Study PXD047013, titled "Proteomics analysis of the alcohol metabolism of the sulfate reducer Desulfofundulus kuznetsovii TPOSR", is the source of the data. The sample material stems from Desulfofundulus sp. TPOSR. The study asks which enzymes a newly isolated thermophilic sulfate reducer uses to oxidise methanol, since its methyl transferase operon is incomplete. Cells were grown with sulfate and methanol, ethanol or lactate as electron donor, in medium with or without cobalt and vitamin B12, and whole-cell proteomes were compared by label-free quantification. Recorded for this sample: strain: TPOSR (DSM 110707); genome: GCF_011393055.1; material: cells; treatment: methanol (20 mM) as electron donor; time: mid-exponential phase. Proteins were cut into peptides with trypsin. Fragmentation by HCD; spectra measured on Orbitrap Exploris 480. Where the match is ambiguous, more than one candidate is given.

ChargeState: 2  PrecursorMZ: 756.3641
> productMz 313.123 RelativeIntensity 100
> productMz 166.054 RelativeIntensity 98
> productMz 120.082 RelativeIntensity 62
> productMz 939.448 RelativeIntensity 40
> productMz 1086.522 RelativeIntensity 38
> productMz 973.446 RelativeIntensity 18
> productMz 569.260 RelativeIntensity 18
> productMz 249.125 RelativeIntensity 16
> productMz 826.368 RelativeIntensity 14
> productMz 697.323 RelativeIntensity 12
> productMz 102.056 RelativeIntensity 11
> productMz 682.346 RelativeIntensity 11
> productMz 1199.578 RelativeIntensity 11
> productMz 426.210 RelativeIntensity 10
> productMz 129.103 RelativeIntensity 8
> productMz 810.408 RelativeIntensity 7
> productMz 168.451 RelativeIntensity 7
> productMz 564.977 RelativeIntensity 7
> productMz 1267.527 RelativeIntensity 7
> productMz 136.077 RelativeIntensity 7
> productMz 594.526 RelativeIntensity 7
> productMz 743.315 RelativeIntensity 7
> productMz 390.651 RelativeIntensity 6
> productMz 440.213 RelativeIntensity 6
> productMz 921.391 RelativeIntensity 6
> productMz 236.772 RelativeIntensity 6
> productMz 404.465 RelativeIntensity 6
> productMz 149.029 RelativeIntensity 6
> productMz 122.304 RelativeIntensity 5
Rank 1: IPVDQEGAEFLFM[Oxidation]
Reliability: 0.99
Calculated monoisotopic mass: 1510.7014 Da; Intensity explained: 74%; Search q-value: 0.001
Annotation: imm E at 102.056 | imm F at 120.082 | y1 at 166.054 | y2-64 at 249.125 | y2 at 313.123 | y3 at 426.210 | int PVDQE at 569.260 | b6 at 682.346 | b8 at 810.408 | b9 at 939.448 | b10 at 1086.522